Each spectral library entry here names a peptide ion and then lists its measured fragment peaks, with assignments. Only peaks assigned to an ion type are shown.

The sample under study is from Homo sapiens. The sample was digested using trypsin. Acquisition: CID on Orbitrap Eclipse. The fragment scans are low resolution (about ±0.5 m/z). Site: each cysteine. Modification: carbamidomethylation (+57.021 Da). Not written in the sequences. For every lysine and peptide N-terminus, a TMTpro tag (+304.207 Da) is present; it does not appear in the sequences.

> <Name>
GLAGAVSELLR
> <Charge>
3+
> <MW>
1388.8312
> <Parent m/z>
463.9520
| mz | relative abundance | assignment |
| :-: | :-: | :-: |
| 175.11 | 7 | y(1) |
| 288.22 | 18 | y(2) |
| 309.19 | 5 | y(5)(2+) |
| 337.66 | 31 | b(5)(2+) |
| 358.81 | 23 | y(6)(2+) |
| 387.32 | 98 | b(6)(2+) |
| 394.42 | 3 | y(7)(2+) |
| 401.33 | 15 | y(3) |
| 402.29 | 3 | y(3) 13C |
| 430.73 | 34 | b(7)(2+) |
| 475.29 | 3 | b(2) |
| 486.40 | 17 | b(8)-H2O(2+) |
| 495.37 | 10 | b(8)(2+) |
| 530.32 | 26 | y(4) |
| 531.30 | 5 | y(4) 13C |
| 546.36 | 8 | b(3) |
| 547.41 | 2 | b(3) 13C |
| 551.93 | 45 | b(9)(2+) |
| 603.41 | 18 | b(4) |
| 604.44 | 3 | b(4) 13C |
| 608.48 | 37 | b(10)(2+) |
| 617.39 | 100 | y(5) |
| 618.41 | 22 | y(5) 13C |
| 674.42 | 60 | b(5) |
| 675.37 | 13 | b(5) 13C |
| 698.44 | 3 | y(6)-H2O |
| 716.46 | 20 | y(6) |
| 717.45 | 5 | y(6) 13C |
| 773.53 | 5 | b(6) |
| 774.49 | 1 | b(6) 13C |
| 844.50 | 1 | y(8) |
Posterior probability: 99%

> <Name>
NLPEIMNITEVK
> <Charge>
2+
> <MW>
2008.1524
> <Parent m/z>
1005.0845
| mz | relative abundance | assignment |
| :-: | :-: | :-: |
| 419.22 | 38 | b(1) |
| 451.41 | 36 | y(1) |
| 504.36 | 12 | a(2) |
| 532.41 | 45 | b(2) |
| 550.38 | 34 | y(2) |
| 679.45 | 16 | y(3) |
| 758.48 | 28 | b(4) |
| 780.45 | 48 | y(4) |
| 871.55 | 40 | b(5) |
| 872.54 | 7 | b(5) 13C |
| 893.71 | 15 | y(5) |
| 996.31 | 8 | precursor-H2O(2+) |
| 1116.67 | 21 | b(7) |
| 1121.62 | 8 | y(7)-NH3 |
| 1138.63 | 32 | y(7) |
| 1229.73 | 31 | b(8) |
| 1230.78 | 13 | b(8) 13C |
| 1251.74 | 15 | y(8) |
| 1330.74 | 16 | b(9) |
| 1442.82 | 9 | b(10)-NH3 |
| 1459.79 | 30 | b(10) |
| 1477.90 | 100 | y(10) |
| 1478.89 | 27 | y(10) 13C |
| 1558.90 | 47 | b(11) |
| 1559.88 | 14 | b(11) 13C |
| 1590.85 | 28 | y(11) |
| 1591.73 | 15 | y(11) 13C |
Posterior probability: 99%

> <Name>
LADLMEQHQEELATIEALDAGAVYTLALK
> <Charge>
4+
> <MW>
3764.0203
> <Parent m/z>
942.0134
| mz | relative abundance | assignment |
| :-: | :-: | :-: |
| 451.32 | 100 | y(1) |
| 564.48 | 79 | y(2) |
| 565.43 | 19 | y(2) 13C |
| 635.46 | 66 | y(3) |
| 748.51 | 21 | y(4) |
| 871.63 | 21 | b(12)(2+) |
| 907.31 | 70 | b(13)(2+) |
| 957.66 | 20 | b(14)(2+) |
| 1012.56 | 26 | y(6) or y(17)(2+) |
| 1078.74 | 35 | b(16)(2+) |
| 1087.74 | 17 | b(7)-H2O |
| 1111.81 | 23 | y(7) |
| 1170.89 | 48 | b(18)(2+) |
| 1228.43 | 21 | b(19)(2+) |
| 1263.93 | 33 | b(20)(2+) |
| 1327.98 | 17 | b(22)(2+) |
| 1377.50 | 31 | b(23)(2+) |
Posterior probability: 99%

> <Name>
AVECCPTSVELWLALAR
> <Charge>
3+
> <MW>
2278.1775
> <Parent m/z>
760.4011
| mz | relative abundance | assignment |
| :-: | :-: | :-: |
| 246.17 | 6 | y(2) |
| 359.24 | 18 | y(3) |
| 430.30 | 29 | y(4) |
| 431.32 | 4 | y(4) 13C |
| 475.33 | 8 | b(2) |
| 543.38 | 19 | y(5) |
| 561.84 | 14 | b(7)(2+) |
| 587.37 | 15 | b(3)-NH3 |
| 596.38 | 16 | b(8)-H2O(2+) |
| 604.38 | 9 | b(3) |
| 645.88 | 54 | b(9)-H2O(2+) |
| 654.92 | 4 | b(9)(2+) |
| 669.62 | 10 | y(12)-H2O(2+) |
| 678.54 | 28 | y(12)(2+) |
| 710.32 | 7 | b(10)-H2O(2+) |
| 719.47 | 21 | b(10)(2+) |
| 729.50 | 28 | y(6) |
| 730.42 | 8 | y(6) 13C |
| 776.01 | 25 | b(11)(2+) |
| 838.38 | 3 | y(14)(2+) |
| 842.59 | 12 | y(7) |
| 843.56 | 3 | y(7) 13C |
| 859.99 | 5 | b(12)-H2O(2+) |
| 869.05 | 70 | b(12)(2+) |
| 916.63 | 3 | b(13)-H2O(2+) |
| 924.49 | 37 | b(5) |
| 925.63 | 77 | b(13)(2+) |
| 961.15 | 100 | b(14)(2+) |
| 971.57 | 32 | y(8) |
| 972.59 | 12 | y(8) 13C |
| 1017.67 | 36 | b(15)(2+) |
| 1053.25 | 20 | b(16)(2+) |
| 1070.64 | 10 | y(9) |
| 1071.76 | 3 | y(9) 13C |
| 1122.55 | 4 | b(7) |
| 1157.71 | 6 | y(10) |
| 1209.61 | 3 | b(8) |
| 1308.72 | 3 | b(9) |
| 1337.75 | 4 | y(12)-H2O |
| 1355.82 | 9 | y(12) |
| 1356.82 | 4 | y(12) 13C |
Posterior probability: 99%